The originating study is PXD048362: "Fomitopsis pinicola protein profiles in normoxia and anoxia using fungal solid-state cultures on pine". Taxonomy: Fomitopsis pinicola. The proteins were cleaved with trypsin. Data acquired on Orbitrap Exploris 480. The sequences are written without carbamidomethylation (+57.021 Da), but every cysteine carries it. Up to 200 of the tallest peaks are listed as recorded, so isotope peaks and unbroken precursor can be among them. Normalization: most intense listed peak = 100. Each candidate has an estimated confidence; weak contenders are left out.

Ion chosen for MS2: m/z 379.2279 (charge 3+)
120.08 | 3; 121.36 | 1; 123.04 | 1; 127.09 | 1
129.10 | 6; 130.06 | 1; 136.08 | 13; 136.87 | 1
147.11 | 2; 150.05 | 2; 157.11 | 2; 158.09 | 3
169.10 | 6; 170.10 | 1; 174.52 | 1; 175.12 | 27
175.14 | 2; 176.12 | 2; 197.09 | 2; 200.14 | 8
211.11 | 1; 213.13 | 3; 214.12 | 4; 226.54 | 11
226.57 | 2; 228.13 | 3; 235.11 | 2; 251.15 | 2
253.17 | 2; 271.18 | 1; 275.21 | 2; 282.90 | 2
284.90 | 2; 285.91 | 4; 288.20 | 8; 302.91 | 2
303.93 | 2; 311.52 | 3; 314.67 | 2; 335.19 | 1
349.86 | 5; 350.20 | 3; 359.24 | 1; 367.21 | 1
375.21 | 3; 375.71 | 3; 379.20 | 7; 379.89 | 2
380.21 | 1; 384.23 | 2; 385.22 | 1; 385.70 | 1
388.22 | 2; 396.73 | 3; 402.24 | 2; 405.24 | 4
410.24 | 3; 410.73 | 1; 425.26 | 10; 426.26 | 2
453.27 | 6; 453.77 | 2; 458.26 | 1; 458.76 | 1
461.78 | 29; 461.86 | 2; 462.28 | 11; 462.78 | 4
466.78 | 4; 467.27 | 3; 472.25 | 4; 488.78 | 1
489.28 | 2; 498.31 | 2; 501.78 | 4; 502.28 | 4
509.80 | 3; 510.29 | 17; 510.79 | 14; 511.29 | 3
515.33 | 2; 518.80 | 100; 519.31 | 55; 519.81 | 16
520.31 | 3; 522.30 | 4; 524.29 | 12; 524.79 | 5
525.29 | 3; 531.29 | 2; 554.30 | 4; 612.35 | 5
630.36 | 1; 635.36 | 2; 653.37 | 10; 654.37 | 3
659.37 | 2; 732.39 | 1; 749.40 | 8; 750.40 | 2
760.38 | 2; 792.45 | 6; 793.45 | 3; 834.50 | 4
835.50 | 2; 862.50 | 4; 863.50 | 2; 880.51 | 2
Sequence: VNIRVEHIR (0.99)
Modifications: none
Calculated mass: 1134.6622 Da
Mass error: -0.3 ppm
Intensity explained: 63%
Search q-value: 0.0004
Observed mass: 1134.662 Da
Order not fixed by the main ion series: none
Assigned peaks: 157.11 (y1-H2O); 158.09 (y1-NH3); 175.12 (y1); 176.12 (y1 isotope); 197.09 (b2-NH3); 200.14 (internal NI-CO); 213.13 (y3++); 214.12 (b2); 228.13 (internal NI); 251.15 (internal HI); 271.18 (y2-NH3); 288.20 (y2); 396.73 (y6-NH3++); 405.24 (y6++); 425.26 (y3); 426.26 (y3 isotope); 453.27 (y7-NH3++); 461.78 (y7++); 462.28 (y7++ isotope); 462.78 (y7++ 2nd isotope); 509.80 (y8-H2O++); 510.29 (y8-NH3++); 510.79 (y8-NH3++ isotope); 511.29 (y8-NH3++ 2nd isotope); 518.80 (y8++); 519.31 (y8++ isotope); 519.81 (y8++ 2nd isotope); 520.31 (y8++ 3rd isotope); 554.30 (y4); 635.36 (y5-H2O); 653.37 (y5); 654.37 (y5 isotope); 792.45 (y6-NH3); 793.45 (y6-NH3 isotope)